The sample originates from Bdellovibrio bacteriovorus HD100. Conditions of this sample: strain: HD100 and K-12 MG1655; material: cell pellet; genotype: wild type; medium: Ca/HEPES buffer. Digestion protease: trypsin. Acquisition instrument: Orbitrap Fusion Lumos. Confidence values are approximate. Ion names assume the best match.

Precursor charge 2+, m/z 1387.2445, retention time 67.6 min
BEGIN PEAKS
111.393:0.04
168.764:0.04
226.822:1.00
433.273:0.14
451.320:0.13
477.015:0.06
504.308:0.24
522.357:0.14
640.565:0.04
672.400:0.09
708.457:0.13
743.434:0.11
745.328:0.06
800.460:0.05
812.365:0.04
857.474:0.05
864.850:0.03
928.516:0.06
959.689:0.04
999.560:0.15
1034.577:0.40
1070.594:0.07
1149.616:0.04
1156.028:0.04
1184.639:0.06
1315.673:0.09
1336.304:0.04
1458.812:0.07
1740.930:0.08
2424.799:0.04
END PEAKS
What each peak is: y1 +K[TMTpro] = 451.320, y2 +A = 522.357, y4 +SV = 708.457, y7 +PND = 1034.577, y8 +D = 1149.616, y11 +PLV = 1458.812, b2 +[TMTpro]-GA = 433.273, b3 +A = 504.308, b5 +PA = 672.400, b6 +A = 743.434, b7 +G = 800.460, b8 +G = 857.474, b9 +A = 928.516, b10 +A = 999.560, b11 +A = 1070.594, b13 +GG = 1184.639, b14 +M = 1315.673
Proposed sequence: [TMTpro]-GAAPAAGGAAAGGMPLVDPNDSVAK[TMTpro] [99%]
Formula: C107[13C]14H199N29[15N]4O38S | Precursor error: +0.7 ppm | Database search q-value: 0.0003 | Protein's organism: Bdellovibrio bacteriovorus | Neutral mass: 2772.474 Da | Residues whose order the peaks leave open: G1-A2, P4-A5, P15-V17, P19-D21, S22-V23